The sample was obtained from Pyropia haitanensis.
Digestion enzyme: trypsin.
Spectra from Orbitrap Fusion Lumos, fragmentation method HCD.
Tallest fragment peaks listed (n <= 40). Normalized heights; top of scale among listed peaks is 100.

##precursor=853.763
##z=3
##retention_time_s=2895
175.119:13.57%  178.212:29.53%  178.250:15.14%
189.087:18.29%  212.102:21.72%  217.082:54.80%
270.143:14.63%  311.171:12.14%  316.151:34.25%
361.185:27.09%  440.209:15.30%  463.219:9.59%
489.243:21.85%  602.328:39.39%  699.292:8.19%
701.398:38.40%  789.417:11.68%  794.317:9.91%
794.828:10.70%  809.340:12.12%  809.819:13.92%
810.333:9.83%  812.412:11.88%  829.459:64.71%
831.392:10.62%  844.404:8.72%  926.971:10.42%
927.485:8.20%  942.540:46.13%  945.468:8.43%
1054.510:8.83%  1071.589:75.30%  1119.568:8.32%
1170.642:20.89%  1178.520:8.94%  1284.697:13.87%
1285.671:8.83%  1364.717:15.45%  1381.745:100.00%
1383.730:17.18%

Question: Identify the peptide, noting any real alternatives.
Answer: SEVFSTAVDNQPNVEIQVLQGER (firm)

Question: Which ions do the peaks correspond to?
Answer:
y1	175.119
a2	189.087
int(PN)	212.102
b2	217.082
int(PNV)	311.171
b3	316.151
y3	361.185
b4	463.219
y4	489.243
y5	602.328
y6	701.398
y7	829.459
y8	942.540
y9	1071.589
y10	1170.642
b11	1178.520
y11	1284.697
y12-NH3	1364.717
y12	1381.745

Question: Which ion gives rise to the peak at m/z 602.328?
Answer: The signal at m/z 602.328 is annotated y5: the last 5 residues (LQGER), charge 1+.